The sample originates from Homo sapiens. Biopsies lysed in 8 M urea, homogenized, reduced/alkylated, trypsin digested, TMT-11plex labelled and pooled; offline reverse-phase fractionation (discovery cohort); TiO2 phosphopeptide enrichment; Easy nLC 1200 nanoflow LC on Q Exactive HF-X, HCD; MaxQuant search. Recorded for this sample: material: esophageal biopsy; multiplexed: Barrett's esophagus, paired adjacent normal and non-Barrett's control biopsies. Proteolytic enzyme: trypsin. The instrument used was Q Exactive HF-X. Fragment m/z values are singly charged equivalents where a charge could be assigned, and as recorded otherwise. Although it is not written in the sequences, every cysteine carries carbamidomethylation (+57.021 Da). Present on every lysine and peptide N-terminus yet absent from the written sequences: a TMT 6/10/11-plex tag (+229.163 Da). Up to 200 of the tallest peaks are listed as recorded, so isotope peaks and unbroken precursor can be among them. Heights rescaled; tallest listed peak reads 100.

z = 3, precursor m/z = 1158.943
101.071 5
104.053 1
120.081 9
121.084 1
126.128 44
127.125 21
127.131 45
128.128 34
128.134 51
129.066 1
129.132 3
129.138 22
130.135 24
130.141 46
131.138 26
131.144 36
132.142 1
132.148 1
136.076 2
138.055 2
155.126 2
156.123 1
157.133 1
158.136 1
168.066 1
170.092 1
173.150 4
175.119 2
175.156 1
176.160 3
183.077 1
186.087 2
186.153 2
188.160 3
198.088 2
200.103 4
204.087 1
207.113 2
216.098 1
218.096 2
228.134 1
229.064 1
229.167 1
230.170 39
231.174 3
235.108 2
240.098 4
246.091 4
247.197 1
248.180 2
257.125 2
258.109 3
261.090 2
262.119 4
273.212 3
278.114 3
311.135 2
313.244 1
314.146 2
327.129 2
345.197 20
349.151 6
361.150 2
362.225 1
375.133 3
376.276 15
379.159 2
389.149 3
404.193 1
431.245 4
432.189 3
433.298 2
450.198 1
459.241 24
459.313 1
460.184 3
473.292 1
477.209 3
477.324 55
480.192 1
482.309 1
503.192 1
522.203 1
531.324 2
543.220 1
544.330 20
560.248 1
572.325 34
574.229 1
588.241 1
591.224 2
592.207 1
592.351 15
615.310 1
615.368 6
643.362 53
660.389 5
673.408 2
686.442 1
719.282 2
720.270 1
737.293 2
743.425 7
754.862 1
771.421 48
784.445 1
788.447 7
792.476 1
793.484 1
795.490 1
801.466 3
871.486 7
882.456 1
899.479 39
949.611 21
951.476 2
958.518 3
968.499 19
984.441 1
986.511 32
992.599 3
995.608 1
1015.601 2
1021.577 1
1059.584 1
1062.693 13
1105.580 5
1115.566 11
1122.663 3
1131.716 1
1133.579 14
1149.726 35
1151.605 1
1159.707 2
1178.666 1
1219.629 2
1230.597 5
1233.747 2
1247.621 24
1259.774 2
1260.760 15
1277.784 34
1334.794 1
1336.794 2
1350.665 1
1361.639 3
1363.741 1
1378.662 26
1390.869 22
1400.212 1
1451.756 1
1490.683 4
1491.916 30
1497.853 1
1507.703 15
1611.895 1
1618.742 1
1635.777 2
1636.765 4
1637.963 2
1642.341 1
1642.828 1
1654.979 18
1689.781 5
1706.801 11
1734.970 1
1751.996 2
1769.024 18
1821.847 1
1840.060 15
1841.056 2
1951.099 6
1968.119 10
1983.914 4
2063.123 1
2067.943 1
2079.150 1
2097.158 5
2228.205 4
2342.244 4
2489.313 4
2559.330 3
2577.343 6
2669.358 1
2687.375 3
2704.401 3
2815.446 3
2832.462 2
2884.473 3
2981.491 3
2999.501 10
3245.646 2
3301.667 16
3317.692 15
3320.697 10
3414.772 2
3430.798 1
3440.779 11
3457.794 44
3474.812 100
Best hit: DNLAQQSFNMEQANYTIQSLKDTK
P(correct): 0.99
PTMs: only the fixed ones
Calculated mass: 3473.8069 Da
Backbone bonds with an ion: 23 of 23
From protein: Charged multivesicular body protein 5 (CHMP5, Q9NZZ3)
Order not fixed by the main ion series: none
Labelled peaks: 376.28 -> y1; 477.32 -> y2; 592.35 -> y3; 949.61 -> y4; 1062.69 -> y5; 1149.73 -> y6; 1277.78 -> y7; 1390.87 -> y8; 1491.92 -> y9; 1654.98 -> y10; 1769.02 -> y11; 1840.06 -> y12; 1968.12 -> y13; 2097.16 -> y14; 2228.21 -> y15; 2342.24 -> y16; 2489.31 -> y17; 2704.40 -> y19; 2832.46 -> y20; 345.20 -> b1; 459.24 -> b2; 572.33 -> b3; 643.36 -> b4; 771.42 -> b5; 899.48 -> b6; 986.51 -> b7; 1133.58 -> b8; 1247.62 -> b9; 1378.66 -> b10; 1507.70 -> b11; 1635.78 -> b12; 1706.80 -> b13; 1983.91 -> b15; 459.31 -> y2-H2O; 1131.72 -> y6-H2O; 1259.77 -> y7-H2O; 1260.76 -> y7-NH3; 1637.96 -> y10-NH3; 1752.00 -> y11-NH3; 1951.10 -> y13-NH3; 2079.15 -> y14-H2O; 2559.33 -> y18-NH3; 2687.38 -> y19-NH3; 2815.45 -> y20-NH3; 882.46 -> b6-NH3; 968.50 -> b7-H2O; 1115.57 -> b8-H2O; 1230.60 -> b9-NH3; 1361.64 -> b10-NH3; 1490.68 -> b11-NH3; 1618.74 -> b12-NH3; 1689.78 -> b13-NH3; 2067.94 -> b16-NH3; 2981.49 -> b22-NH3; 431.25 -> a2; 544.33 -> a3; 615.37 -> a4; 743.43 -> a5; 871.49 -> a6; 958.52 -> a7; 1105.58 -> a8; 1219.63 -> a9; 1350.67 -> a10; 3474.81 -> p; 186.09 -> int(AN); 198.09 -> int(QS-H2O); 200.10 -> int(AQ); 207.11 -> int(SF-CO); 216.10 -> int(QS); 218.10 -> int(NM-CO); 228.13 -> int(NL); 235.11 -> int(SF); 240.10 -> int(EQ-H2O); 246.09 -> int(NM); 257.13 -> int(QQ); 258.11 -> int(EQ); 261.09 -> int(ME); 262.12 -> int(FN); 278.11 -> int(NY); 314.15 -> int(QAN); 349.15 -> int(SFN); 361.15 -> int(NYT-H2O); 375.13 -> int(NME); 379.16 -> int(NYT); 389.15 -> int(MEQ); 450.20 -> int(ANYT); 460.18 -> int(MEQA); 473.29 -> int(KD); 477.21 -> int(QSFN); 480.19 -> int(SFNM); 503.19 -> int(NMEQ); 522.20 -> int(FNME); 673.41 -> int(SLKD); 686.44 -> int(QSLK); 101.07 -> Imm-Q; 104.05 -> Imm-M; 120.08 -> Imm-F; 136.08 -> Imm-Y; 230.17 -> tag ion; 126.13 -> reporter ion; 127.13 -> reporter ion; 127.13 -> reporter ion; 128.13 -> reporter ion; 128.13 -> reporter ion; 129.13 -> reporter ion; 129.14 -> reporter ion; 130.14 -> reporter ion; 130.14 -> reporter ion; 131.14 -> reporter ion; 131.14 -> reporter ion; 121.08 -> Imm-F iso1; 132.14 -> reporter ion iso1; 132.15 -> reporter ion iso1; 231.17 -> tag ion iso1; 1841.06 -> y12 iso1